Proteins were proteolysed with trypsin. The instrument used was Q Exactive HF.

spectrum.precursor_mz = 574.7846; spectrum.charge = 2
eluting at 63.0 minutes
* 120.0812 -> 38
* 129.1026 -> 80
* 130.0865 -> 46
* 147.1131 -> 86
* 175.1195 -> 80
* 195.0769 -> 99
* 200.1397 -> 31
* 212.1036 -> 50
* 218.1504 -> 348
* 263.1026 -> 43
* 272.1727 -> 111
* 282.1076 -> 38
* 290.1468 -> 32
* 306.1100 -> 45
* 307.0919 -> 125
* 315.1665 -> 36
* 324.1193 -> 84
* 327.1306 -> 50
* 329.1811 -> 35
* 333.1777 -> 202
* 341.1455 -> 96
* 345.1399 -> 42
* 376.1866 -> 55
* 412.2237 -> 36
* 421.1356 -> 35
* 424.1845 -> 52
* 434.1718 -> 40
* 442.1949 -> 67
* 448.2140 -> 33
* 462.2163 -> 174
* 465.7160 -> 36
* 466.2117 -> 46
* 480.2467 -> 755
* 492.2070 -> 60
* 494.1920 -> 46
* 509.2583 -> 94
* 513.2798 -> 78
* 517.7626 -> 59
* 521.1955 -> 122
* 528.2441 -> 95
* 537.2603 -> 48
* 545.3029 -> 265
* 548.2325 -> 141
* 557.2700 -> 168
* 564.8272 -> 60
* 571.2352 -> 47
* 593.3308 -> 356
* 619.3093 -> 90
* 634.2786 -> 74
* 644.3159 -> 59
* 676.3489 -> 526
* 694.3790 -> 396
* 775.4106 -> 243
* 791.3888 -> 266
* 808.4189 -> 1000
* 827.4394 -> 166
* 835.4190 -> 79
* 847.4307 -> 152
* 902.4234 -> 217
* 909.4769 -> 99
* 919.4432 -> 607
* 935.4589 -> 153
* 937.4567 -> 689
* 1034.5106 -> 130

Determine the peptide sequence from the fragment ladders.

The precursor's neutral mass is 1147.555 Da, given m/z 574.7846 and charge 2+.

y series (read from the C-terminus; start 19.018, water plus a proton):
y1 147.1131: +128.0953 = K
y2 218.1504: +71.0373 = A
y3 333.1777: +115.0273 = D
y4 480.2467: +147.0690 = F
y5 593.3308: +113.0841 = L/I
y6 694.3790: +101.0482 = T
y7 808.4189: +114.0399 = N
y8 937.4567: +129.0378 = E
y9 1034.5106: +97.0539 = P
Spacing between the final y ion and MH+: 114.05 = N

Reading from the N-terminal end, the b series starts at a proton (1.007):
b2 212.1036: +211.0963 = possibly N + P
b3 341.1455: +129.0419 = E

With a calculated mass of 1147.551 Da, NPENTIFDAK is the matched peptide. Note that the steps do not separate L from I.

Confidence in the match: very strong, 99%
Annotation: 120.08 -> imm F, 129.10 -> y1-H2O, 130.09 -> y1-NH3, 147.11 -> y1, 195.08 -> b2-NH3, 200.14 -> y2-H2O, 212.10 -> b2, 218.15 -> y2, 263.10 -> int(FD), 315.17 -> y3-H2O, 324.12 -> b3-NH3, 327.13 -> int(ENT-H2O), 329.18 -> int(NTI), 333.18 -> y3, 341.15 -> b3, 345.14 -> int(ENT), 376.19 -> int(IFD), 442.19 -> int(PENT), 480.25 -> y4, 517.76 -> y9++, 593.33 -> y5, 694.38 -> y6, 791.39 -> y7-NH3, 808.42 -> y7, 937.46 -> y8, 1034.51 -> y9